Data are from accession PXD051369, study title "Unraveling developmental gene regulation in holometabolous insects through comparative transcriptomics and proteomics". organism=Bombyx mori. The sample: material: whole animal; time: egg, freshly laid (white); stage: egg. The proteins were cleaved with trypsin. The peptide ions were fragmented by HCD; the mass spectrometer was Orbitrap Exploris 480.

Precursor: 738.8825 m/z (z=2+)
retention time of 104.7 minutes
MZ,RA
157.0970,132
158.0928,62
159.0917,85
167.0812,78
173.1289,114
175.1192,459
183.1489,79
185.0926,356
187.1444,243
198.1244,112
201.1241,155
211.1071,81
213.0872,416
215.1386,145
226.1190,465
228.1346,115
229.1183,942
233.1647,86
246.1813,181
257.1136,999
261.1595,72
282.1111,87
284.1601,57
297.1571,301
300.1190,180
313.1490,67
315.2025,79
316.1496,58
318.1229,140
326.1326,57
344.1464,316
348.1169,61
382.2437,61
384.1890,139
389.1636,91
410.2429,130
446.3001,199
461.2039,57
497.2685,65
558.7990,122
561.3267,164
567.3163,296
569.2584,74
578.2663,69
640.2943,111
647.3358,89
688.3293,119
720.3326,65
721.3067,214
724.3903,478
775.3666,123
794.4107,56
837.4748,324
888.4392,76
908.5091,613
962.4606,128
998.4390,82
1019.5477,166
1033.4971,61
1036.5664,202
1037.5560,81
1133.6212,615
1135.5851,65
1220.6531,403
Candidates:
  [+26.0157]-TESPQAIYDSLVK	65%
Measured neutral mass: 1475.750 Da
Ion assignments: 246.1813 [y2] | 446.3001 [y4] | 561.3267 [y5] | 724.3903 [y6] | 837.4748 [y7] | 908.5091 [y8] | 1036.5664 [y9] | 1133.6212 [y10] | 567.3163 [y10²⁺] | 1220.6531 [y11] | 257.1136 [b2] | 344.1464 [b3] | 569.2584 [b5] | 640.2943 [b6] | 1019.5477 [y9-NH3] | 558.7990 [y10-NH3²⁺] | 326.1326 [b3-H2O] | 229.1183 [a2] | 316.1496 [a3] | 157.0970 [internal-SP-CO] | 167.0812 [internal-SP-H2O] | 173.1289 [internal-SL-CO] | 185.0926 [internal-SP] | 198.1244 [internal-PQ-CO] | 201.1241 [internal-SL] | 226.1190 [internal-PQ] | 297.1571 [internal-PQA] | 313.1490 [internal-SPQ] | 384.1890 [internal-SPQA] | 410.2429 [internal-PQAI] | 688.3293 [internal-PQAIYD]